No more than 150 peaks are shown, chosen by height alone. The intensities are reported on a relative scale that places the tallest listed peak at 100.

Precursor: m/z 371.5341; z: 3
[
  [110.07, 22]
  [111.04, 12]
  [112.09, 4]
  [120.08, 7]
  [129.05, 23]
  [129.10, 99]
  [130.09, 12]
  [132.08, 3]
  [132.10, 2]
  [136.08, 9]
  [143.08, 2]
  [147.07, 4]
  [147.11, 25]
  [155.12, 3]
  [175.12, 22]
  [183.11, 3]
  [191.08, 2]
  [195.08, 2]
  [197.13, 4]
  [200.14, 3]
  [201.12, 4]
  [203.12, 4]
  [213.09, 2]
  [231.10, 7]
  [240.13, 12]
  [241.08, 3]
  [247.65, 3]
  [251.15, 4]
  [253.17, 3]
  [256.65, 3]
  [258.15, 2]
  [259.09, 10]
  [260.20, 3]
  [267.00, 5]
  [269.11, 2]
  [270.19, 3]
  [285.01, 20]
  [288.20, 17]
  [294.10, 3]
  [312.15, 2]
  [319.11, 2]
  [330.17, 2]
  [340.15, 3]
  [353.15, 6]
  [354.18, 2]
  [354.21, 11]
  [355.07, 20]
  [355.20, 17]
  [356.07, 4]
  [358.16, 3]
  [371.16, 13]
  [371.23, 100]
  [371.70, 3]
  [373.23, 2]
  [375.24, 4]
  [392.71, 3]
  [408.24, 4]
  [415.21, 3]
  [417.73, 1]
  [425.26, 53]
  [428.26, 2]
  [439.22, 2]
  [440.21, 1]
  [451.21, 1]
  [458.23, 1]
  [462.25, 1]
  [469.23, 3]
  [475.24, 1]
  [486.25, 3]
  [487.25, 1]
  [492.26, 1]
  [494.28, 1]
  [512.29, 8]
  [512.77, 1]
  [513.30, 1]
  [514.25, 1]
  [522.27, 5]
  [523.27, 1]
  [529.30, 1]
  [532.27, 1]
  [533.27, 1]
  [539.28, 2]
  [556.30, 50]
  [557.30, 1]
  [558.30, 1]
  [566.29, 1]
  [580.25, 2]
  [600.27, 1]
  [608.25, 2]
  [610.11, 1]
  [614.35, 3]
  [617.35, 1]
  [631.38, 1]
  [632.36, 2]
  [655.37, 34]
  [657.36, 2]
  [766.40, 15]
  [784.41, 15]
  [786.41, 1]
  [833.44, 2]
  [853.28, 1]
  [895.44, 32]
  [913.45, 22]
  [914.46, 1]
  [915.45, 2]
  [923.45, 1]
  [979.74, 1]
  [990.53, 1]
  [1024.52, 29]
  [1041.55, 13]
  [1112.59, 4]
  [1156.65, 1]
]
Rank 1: AKEEVMHIR
Probability: 99%
Modified residues: none | Molecular formula: C47H81N15O14S | Precursor error: -0.3 ppm | Neutral mass: 1111.580 Da | Order taken from the database: none
Ion assignments:
  425.26 y3
  556.30 y4
  655.37 y5
  895.44 y7-H2O
  1024.52 y8-NH3
  110.07 Imm-H
  175.12 y1
  913.45 y7
  288.20 y2
  766.40 y6-H2O
  784.41 y6
  1041.55 y8
  240.13 int(KE-H2O)
  259.09 int(EE)
  231.10 int(EE-CO)
  1112.59 precursor
  112.09 Imm-R-NH3
  251.15 int(HI)
  408.24 y3-NH3
  241.08 int(EE-H2O)
  183.11 b2-NH3
  340.15 int(EEV-H2O)
  486.25 int(KEEV)
  200.14 b2
  358.16 int(EEV)
  270.19 y2-H2O
  392.71 y6²⁺
  312.15 b3-NH3
  258.15 int(KE)
  539.28 b5-H2O
  269.11 int(MH)
  458.23 b4
  512.77 y8-NH3²⁺
  440.21 b4-H2O
  557.30 y4 13C
  914.46 y7 13C

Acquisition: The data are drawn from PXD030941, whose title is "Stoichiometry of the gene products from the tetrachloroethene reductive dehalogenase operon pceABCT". The enzyme used for digestion was trypsin. Which instrument? Orbitrap Exploris 480.